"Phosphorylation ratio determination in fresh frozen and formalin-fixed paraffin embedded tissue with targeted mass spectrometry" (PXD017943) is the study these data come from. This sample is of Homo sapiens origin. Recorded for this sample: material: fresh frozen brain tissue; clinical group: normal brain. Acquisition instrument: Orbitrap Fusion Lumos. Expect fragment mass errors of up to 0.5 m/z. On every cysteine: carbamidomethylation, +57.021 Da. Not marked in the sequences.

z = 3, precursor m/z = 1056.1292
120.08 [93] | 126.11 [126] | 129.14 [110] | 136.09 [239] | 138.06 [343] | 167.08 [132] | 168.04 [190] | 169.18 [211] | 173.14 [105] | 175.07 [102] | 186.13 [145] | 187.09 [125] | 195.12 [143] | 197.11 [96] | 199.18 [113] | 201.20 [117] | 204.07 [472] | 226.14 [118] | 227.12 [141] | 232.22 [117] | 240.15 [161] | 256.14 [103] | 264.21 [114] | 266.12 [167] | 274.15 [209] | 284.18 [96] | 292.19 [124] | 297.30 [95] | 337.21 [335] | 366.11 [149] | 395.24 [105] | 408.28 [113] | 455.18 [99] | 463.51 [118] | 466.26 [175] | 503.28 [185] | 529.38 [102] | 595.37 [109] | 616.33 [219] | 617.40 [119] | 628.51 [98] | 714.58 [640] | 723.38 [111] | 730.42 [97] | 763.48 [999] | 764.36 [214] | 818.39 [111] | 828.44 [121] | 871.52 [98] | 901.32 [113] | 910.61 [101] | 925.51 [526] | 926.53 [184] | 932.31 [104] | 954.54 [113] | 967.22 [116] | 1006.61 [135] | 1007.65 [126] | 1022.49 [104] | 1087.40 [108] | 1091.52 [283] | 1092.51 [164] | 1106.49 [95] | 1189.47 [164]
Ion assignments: nothing assigned
First choice: not identified
Neutral mass: 3165.366 Da